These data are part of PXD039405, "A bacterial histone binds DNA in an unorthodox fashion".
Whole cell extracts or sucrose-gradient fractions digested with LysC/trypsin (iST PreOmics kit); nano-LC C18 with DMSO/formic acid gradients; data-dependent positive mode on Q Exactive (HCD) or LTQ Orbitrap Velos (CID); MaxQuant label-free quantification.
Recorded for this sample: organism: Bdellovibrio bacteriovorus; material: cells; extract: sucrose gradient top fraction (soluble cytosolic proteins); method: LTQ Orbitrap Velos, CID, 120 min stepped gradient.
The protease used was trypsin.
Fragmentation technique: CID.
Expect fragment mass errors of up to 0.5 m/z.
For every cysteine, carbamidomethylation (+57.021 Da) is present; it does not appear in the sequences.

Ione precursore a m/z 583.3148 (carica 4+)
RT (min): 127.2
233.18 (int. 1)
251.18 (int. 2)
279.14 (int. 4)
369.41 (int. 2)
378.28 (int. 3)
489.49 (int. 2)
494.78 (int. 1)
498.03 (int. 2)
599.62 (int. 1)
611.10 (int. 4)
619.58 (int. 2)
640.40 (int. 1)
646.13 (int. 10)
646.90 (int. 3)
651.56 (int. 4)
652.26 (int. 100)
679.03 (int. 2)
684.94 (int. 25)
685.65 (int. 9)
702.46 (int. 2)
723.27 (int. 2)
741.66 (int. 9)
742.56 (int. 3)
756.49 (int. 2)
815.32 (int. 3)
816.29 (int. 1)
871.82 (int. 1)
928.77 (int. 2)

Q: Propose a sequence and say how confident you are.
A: YDVPNLFNFLLHTPEGGLRK
Chance of being right: 99%

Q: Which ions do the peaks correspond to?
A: 498.03 [y9++], 611.10 [y11++ +LL], 741.66 [y13++ +NF], 815.32 [y14++ +F], 279.14 [b2 +YD], 378.28 [b3 +V], 702.46 [b6 +PNL], 646.13 [y17-H2O+++ or y17-NH3+++]

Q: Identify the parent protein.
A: Uncharacterized protein (Bd0644, Q6MQ41, Bdellovibrio bacteriovorus), residues 50 to 69.

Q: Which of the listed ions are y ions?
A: y9, y11, y13 and y14.

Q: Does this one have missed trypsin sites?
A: 1 in total, after R19.

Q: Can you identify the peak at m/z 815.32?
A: At m/z 815.32: y14++, corresponding to the last 14 residues (FNFLLHTPEGGLRK), charge 2+.